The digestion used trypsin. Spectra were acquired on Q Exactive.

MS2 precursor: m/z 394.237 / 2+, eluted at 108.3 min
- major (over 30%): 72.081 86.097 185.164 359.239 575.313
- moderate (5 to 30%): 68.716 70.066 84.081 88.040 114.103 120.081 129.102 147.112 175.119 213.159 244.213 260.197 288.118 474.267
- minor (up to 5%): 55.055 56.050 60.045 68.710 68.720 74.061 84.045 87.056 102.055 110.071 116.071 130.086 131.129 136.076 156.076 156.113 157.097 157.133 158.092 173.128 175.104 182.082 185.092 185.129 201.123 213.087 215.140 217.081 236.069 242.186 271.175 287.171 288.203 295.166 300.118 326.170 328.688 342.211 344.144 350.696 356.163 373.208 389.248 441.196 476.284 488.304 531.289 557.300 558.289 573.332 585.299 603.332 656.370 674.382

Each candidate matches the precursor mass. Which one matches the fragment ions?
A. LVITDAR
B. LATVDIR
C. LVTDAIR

Candidate C. A count of matched b and y ions gives 4 for A, 4 for B and 7 for C.

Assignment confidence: 95%
Peak annotations: {"Imm-L/I": 86.097, "a2": 185.164, "y5": 575.313, "Imm-V": 72.081, "y3": 359.239, "y1": 175.119, "b2": 213.159, "y4": 474.267, "int(TDA)": 288.118, "Imm-D": 88.040, "y6": 674.382, "y2-NH3": 271.175, "int(VT)": 201.123, "Imm-T": 74.061, "int(TD)": 217.081, "int(AI-CO)": 157.133, "y3-NH3": 342.211, "y1-NH3": 158.092, "int(VT-CO)": 173.128, "y2": 288.203, "int(AI)": 185.129, "y5-H2O": 557.300, "y5-NH3": 558.289, "y6-H2O++": 328.688, "y6-H2O": 656.370}